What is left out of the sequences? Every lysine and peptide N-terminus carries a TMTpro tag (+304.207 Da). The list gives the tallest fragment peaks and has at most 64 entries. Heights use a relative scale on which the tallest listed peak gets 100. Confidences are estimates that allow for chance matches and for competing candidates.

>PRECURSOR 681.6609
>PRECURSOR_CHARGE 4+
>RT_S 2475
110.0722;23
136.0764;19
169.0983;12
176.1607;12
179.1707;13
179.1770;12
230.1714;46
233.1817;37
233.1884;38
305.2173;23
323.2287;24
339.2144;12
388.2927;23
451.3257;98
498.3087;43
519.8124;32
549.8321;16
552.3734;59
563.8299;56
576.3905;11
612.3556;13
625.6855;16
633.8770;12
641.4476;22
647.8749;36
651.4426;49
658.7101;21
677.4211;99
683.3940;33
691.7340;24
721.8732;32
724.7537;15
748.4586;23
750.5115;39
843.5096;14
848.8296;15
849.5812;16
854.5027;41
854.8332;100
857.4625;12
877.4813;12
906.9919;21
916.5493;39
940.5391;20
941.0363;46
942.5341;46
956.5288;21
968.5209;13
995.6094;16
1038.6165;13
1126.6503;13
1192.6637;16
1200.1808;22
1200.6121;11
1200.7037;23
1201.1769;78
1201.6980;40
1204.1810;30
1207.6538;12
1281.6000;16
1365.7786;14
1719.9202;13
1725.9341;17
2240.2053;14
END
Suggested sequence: KGEDSSDDKVVVTK
Certainty: almost certain, 99%
Calculated mass: 2722.5859 Da
Precursor error: +10.5 ppm
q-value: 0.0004
From protein: Neurofilament medium polypeptide (Nefm, P08553)
Organism: Mus musculus
Observed mass: 2722.614 Da
Order not fixed by the main ion series: K1-D4, S5-D8
Fragment matches:
- 451.3257: y1
- 552.3734: y2
- 651.4426: y3
- 750.5115: y4
- 849.5812: y5
- 641.4476: y6^2
- 843.5096: y10^2
- 1038.6165: b4
- 519.8124: b4^2
- 721.8732: b8^2
- 625.6855: b9^3
- 658.7101: b10^3
- 691.7340: b11^3
- 724.7537: b12^3
- 305.2173: cleaved tag
Another precursor seems to contribute: KEEMPAAPEK, charge 3, m/z 681.40; its peaks: y3 677.4211, y4 748.4586, y6 916.5493, b3 995.6094, b4 1126.6503, b7 1365.7786

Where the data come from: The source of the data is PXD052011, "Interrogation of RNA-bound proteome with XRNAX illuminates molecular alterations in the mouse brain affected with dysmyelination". Biological source: Mus musculus. Sample conditions: material: whole brain. For digestion, trypsin was used. Setup: Q Exactive HF-X, HCD.